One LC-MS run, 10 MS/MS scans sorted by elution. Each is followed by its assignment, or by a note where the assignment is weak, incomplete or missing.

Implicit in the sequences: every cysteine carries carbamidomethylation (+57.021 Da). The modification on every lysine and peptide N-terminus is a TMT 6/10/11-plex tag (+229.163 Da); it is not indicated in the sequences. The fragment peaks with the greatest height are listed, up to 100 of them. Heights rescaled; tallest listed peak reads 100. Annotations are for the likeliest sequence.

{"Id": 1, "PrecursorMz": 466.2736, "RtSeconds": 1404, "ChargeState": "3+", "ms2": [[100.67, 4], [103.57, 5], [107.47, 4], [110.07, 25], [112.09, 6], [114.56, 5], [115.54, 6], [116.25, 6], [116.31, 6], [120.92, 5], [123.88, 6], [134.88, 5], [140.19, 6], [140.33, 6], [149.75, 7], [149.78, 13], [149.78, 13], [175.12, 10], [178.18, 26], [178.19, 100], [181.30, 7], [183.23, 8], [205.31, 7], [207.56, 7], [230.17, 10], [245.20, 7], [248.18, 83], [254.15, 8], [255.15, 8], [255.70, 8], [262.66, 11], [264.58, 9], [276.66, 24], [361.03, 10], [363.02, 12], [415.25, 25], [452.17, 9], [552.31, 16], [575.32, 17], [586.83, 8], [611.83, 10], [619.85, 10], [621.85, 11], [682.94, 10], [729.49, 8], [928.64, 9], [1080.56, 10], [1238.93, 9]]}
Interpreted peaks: no assignments
Candidate peptides: no peptide assigned

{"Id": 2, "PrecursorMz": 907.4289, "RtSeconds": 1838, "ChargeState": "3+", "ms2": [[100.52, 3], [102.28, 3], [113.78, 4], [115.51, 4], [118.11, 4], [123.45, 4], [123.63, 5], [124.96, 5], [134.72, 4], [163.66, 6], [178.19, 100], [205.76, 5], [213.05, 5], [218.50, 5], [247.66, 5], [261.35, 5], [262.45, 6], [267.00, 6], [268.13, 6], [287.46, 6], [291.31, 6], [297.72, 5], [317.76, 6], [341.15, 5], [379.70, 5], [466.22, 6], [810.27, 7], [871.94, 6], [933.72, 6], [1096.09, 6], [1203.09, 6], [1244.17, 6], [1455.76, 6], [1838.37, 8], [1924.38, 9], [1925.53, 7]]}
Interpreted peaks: no assignments
Candidate peptides: no confident match

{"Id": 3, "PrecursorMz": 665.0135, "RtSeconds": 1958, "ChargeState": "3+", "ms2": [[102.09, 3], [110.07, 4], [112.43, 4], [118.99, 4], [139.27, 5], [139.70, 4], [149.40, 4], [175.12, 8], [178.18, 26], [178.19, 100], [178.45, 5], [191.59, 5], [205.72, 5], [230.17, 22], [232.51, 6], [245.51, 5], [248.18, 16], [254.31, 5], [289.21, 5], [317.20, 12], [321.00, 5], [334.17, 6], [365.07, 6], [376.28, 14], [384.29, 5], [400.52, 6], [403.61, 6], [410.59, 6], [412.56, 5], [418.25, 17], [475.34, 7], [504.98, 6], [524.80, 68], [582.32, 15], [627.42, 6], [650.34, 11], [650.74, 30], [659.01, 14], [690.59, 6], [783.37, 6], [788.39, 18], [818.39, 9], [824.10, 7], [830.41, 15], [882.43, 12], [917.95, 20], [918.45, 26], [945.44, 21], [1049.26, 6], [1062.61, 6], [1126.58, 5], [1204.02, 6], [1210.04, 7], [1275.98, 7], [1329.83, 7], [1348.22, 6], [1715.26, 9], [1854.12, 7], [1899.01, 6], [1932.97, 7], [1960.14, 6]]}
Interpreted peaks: y1 (376.28); y2 (475.34); y7 2+ (524.80); y8 2+ (582.32); y12 2+ (788.39); b1 (317.20); b2 (418.25); b6 (830.41); b7 (945.44); a1 (289.21); prec-H2O 3+ (659.01); intact tag (230.17)
Candidate peptides:
1. STPAEDDSRDSQVK (prob. 0.85)
Mods: only the fixed ones

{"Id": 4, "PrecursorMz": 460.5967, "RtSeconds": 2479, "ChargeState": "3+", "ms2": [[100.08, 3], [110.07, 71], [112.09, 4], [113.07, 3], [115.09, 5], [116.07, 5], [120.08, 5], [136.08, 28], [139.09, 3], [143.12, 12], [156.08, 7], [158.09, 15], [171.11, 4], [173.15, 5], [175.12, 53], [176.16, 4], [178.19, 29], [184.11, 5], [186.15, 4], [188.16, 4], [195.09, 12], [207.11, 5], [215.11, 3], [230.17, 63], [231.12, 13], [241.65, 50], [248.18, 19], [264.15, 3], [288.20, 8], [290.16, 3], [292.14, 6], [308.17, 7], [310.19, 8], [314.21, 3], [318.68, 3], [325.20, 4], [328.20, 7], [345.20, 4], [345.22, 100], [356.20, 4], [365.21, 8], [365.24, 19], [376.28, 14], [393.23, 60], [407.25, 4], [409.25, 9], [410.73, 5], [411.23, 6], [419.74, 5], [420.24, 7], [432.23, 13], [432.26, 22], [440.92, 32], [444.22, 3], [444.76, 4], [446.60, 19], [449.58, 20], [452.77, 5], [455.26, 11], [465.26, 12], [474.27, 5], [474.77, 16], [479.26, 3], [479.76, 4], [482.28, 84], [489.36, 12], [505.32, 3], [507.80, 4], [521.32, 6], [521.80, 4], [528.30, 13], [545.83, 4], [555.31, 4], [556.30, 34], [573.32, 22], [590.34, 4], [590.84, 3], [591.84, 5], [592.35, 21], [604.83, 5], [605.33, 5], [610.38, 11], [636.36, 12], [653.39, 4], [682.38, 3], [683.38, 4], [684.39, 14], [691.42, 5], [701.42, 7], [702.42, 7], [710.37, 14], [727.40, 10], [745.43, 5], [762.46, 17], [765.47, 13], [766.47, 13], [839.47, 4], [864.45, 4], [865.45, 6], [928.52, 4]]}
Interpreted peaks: no assignments
Candidate peptides: no peptide assigned

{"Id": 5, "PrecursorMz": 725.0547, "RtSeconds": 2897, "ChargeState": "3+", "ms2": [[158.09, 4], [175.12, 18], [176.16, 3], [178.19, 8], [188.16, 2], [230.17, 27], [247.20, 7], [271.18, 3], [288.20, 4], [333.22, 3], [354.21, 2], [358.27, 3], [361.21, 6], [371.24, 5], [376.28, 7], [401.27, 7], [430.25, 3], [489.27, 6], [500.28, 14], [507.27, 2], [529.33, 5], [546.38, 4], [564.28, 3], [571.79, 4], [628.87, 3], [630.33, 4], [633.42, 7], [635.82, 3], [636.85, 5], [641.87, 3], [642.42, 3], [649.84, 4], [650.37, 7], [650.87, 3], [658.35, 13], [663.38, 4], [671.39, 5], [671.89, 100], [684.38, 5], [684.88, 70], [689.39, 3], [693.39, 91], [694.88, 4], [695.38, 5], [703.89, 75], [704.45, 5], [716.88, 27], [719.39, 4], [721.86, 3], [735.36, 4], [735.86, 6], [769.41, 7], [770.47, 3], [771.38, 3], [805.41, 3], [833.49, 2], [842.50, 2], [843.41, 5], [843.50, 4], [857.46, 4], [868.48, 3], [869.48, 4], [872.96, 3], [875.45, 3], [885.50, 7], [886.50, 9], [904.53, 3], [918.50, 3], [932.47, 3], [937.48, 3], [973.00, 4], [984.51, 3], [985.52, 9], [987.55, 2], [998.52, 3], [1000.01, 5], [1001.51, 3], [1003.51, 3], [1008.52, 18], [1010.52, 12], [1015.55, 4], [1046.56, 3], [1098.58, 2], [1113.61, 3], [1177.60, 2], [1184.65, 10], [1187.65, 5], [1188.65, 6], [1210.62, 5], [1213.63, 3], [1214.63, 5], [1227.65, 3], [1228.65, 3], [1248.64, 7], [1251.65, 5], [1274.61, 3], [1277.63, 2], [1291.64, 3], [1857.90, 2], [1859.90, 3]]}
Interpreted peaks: y1 (376.28); y3 (546.38); y4 (633.42); y5 (704.45); y6 (833.49); y7 (904.53); b2 (430.25); b4 (630.33); b11 2+ (735.36); y1-H2O (358.27); b5-NH3 (769.41); prec-NH3 3+ (719.39); intact tag (230.17); b11 2+ M+1 (735.86)
Candidate peptides:
1. AEAERPEEQAEASGLK (prob. 0.90)
Mods: only the fixed ones

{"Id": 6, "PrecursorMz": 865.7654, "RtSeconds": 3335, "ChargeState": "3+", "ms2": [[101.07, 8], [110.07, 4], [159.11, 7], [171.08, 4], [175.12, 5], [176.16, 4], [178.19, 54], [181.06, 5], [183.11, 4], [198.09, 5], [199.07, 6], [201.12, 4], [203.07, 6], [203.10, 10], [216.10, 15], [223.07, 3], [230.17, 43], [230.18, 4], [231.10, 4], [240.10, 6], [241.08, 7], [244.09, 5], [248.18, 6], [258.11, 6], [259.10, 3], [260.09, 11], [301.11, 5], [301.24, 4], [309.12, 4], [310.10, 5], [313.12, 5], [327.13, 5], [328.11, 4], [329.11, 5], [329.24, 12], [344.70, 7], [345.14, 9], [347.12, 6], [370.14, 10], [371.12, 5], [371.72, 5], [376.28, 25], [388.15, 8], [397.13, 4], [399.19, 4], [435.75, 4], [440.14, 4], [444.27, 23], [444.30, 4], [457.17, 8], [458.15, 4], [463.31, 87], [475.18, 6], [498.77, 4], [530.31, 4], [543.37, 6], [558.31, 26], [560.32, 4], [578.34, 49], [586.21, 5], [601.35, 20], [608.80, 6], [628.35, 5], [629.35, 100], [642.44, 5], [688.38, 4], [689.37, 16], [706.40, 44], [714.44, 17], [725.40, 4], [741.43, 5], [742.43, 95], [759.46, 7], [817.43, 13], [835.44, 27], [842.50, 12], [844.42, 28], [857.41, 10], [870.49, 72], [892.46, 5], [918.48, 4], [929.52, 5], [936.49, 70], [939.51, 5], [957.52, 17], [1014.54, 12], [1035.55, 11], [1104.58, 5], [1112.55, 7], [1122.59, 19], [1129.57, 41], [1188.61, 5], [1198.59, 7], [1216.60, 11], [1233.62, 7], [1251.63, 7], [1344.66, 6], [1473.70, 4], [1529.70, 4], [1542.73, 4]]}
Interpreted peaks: no assignments
Candidate peptides: no reliable match

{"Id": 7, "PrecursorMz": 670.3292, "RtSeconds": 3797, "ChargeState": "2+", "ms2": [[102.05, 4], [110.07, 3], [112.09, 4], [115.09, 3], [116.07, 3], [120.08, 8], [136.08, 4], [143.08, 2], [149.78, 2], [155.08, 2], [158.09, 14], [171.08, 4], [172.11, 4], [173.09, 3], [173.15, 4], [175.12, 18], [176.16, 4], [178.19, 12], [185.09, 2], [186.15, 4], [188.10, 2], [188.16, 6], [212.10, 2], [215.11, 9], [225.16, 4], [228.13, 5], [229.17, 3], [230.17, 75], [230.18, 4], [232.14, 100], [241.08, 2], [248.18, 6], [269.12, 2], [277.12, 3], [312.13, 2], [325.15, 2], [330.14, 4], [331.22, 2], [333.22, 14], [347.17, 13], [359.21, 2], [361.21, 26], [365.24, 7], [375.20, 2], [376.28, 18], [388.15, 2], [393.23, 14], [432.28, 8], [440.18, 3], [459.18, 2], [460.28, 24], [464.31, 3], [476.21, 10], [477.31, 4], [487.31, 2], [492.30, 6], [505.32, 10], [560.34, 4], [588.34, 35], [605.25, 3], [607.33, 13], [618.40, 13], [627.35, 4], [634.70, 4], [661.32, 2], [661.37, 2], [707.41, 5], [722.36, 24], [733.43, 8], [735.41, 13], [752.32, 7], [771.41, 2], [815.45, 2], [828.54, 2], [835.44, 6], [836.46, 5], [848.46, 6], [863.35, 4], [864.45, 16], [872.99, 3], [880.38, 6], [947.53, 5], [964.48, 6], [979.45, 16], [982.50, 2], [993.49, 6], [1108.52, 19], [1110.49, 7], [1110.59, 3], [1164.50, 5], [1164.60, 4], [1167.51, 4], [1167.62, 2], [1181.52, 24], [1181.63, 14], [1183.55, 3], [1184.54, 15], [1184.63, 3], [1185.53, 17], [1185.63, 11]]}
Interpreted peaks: no assignments
Candidate peptides: unidentified

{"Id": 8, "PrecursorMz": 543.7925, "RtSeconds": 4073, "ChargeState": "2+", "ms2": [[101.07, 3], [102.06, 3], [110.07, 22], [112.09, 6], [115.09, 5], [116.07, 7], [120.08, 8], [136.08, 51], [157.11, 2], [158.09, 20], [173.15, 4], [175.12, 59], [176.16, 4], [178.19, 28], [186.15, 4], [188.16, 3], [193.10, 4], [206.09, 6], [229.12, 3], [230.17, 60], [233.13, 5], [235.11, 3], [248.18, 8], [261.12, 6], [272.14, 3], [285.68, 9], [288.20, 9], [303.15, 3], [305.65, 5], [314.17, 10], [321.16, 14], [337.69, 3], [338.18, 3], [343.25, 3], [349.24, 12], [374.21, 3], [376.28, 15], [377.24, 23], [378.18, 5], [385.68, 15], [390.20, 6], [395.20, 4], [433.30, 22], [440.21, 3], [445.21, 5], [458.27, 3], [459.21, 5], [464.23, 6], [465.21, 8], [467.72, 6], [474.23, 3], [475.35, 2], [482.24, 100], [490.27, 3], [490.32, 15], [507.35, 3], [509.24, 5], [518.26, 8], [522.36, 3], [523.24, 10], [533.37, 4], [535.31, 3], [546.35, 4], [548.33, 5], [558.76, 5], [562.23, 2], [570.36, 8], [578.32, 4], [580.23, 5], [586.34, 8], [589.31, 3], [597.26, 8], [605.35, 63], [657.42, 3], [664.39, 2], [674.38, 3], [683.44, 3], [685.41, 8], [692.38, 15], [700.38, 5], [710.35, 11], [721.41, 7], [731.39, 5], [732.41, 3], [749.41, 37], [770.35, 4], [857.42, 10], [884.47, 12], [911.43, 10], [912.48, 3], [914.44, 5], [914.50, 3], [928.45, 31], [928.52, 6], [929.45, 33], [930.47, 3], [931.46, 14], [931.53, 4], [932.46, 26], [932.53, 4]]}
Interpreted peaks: y1 (175.12); y2 (338.18); y3 (395.20); y4 (482.24); b3 (605.35); b4 (692.38); b5 (749.41); b6 (912.48); y1-H2O (157.11); y1-NH3 (158.09); y2-NH3 (321.16); y3-NH3 (378.18); y4-H2O (464.23); y4-NH3 (465.21); b4-H2O (674.38); b5-H2O (731.39); a4 (664.39); a5 (721.41); a6 (884.47); imm. E (102.06); imm. R-NH3 (112.09); imm. F (120.08); imm. Y (136.08); intact tag (230.17)
Candidate peptides:
1. EFVSGYR (prob. 0.25)

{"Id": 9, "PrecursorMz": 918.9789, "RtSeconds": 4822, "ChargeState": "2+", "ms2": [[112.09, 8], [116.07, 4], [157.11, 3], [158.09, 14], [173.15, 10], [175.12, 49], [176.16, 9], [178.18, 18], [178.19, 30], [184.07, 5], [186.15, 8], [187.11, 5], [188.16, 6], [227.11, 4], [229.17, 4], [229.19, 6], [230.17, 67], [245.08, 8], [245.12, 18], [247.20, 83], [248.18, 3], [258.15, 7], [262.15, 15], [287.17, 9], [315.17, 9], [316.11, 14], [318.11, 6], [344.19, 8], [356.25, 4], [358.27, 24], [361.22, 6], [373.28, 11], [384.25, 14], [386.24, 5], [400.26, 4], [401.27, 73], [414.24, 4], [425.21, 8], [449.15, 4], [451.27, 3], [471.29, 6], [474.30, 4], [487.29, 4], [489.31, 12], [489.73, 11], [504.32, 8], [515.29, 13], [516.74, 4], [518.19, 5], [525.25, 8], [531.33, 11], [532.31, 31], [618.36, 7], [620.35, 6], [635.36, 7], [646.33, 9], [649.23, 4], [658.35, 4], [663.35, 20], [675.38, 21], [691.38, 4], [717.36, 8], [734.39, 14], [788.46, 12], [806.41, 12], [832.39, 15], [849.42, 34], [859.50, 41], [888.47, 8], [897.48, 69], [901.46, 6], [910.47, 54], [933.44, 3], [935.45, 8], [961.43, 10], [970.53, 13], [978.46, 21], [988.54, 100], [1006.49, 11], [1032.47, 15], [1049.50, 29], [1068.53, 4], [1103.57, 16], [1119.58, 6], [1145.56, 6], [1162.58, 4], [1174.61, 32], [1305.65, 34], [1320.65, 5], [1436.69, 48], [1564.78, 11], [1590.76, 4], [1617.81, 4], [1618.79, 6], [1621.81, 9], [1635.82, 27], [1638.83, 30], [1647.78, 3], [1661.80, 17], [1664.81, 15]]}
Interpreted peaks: no assignments
Candidate peptides: no peptide assigned

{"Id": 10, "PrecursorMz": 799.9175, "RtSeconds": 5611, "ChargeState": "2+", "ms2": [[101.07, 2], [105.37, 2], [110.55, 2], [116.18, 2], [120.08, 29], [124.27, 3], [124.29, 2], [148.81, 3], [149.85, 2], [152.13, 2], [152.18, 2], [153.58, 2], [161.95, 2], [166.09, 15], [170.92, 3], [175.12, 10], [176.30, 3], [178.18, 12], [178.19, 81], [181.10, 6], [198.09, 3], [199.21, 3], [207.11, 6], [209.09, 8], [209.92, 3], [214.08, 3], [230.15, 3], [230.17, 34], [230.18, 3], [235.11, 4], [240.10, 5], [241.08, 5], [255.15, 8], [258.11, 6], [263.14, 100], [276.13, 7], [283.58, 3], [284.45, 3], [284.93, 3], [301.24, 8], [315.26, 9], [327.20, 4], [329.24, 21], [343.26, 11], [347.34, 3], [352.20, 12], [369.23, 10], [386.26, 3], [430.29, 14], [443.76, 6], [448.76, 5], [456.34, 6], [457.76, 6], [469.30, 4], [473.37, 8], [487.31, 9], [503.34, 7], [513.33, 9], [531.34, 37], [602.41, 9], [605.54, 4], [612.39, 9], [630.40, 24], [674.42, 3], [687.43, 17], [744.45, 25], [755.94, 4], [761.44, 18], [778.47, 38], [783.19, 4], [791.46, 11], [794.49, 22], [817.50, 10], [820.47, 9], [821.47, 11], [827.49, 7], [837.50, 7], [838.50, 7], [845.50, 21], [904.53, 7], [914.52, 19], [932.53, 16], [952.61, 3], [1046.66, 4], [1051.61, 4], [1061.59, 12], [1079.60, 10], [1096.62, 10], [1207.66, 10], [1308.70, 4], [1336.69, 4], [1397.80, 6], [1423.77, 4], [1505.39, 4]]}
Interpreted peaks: no assignments
Candidate peptides: no peptide assigned

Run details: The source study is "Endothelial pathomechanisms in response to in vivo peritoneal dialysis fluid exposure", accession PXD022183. The analysed material came from Homo sapiens. Proteins were proteolysed with trypsin. Run on Q Exactive, fragmented with HCD.